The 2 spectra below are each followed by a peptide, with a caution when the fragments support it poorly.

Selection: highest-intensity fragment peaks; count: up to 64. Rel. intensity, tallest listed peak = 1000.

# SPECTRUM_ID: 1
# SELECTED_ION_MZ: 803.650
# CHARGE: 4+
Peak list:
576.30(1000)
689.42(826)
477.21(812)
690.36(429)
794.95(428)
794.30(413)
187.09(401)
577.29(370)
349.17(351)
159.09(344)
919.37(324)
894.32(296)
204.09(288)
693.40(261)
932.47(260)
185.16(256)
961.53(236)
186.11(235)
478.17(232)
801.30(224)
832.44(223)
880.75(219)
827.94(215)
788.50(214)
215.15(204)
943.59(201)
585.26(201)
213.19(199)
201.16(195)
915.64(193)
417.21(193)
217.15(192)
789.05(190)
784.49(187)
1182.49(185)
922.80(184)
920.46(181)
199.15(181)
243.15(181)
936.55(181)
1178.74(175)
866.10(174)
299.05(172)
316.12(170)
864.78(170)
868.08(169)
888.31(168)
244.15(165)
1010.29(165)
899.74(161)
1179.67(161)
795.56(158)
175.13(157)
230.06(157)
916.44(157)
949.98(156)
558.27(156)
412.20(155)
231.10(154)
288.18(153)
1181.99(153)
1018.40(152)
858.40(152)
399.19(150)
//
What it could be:
#1 DAETWFLSKTEELNKEVASNSE(+14.02)LVQSSR (confidence 80%)
Measured neutral mass: 3210.571 Da
Peak labels: 159.09 imm. W | 175.13 y1 | 187.09 b2 | 288.18 a3 | 316.12 b3 | 349.17 y3 | 399.19 b4-H2O | 417.21 b4 | 477.21 y4 | 478.17 y4 iso1 | 558.27 y5-H2O | 576.30 y5 | 577.29 y5 iso1 | 585.26 b5-H2O | 689.42 y6 | 690.36 y6 iso1 | 794.30 b21 3+ | 832.44 y7 | 919.37 y8 | 920.46 y8 iso1 | 932.47 b8-H2O or y24 3+ | 943.59 y17-H2O 2+ | 961.53 b16 2+

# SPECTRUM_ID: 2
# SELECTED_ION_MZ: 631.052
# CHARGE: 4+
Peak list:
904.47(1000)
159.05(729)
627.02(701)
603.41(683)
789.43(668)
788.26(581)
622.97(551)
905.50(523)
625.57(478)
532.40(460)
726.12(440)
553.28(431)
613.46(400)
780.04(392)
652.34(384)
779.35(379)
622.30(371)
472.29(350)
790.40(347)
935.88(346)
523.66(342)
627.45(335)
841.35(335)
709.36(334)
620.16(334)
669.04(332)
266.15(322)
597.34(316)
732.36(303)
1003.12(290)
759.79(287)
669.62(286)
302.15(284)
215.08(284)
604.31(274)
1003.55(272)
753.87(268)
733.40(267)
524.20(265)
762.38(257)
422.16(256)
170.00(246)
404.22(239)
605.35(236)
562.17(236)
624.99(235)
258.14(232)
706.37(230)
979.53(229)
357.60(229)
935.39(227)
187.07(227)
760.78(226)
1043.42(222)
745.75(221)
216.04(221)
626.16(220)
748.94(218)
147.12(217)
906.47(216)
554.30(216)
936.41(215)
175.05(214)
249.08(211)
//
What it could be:
#1 HQGVMVGMGQKDSYVGDEAQSK(+14.02)R (confidence 80%)
Measured neutral mass: 2520.179 Da
Peak labels: 175.05 y1 | 249.08 b2-NH3 | 266.15 b2 | 404.22 y3 or b4-H2O | 422.16 b4 | 532.40 y4 | 553.28 b5 | 597.34 b17 3+ | 603.41 y5 | 604.31 y5 iso1 | 627.45 y11 2+ | 652.34 b6 | 709.36 b7 | 732.36 y6 | 748.94 y13 2+ | 759.79 b14 2+ | 841.35 y15 2+ | 904.47 y8 | 905.50 y8 iso1 | 935.88 y17 2+ | 1003.55 y9

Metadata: The sample material stems from Homo sapiens. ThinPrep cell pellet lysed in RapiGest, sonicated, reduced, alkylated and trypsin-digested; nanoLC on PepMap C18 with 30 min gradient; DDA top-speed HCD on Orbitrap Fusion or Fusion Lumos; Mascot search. The peptides come from proteins digested with trypsin. Expect fragment mass errors of up to 0.5 m/z.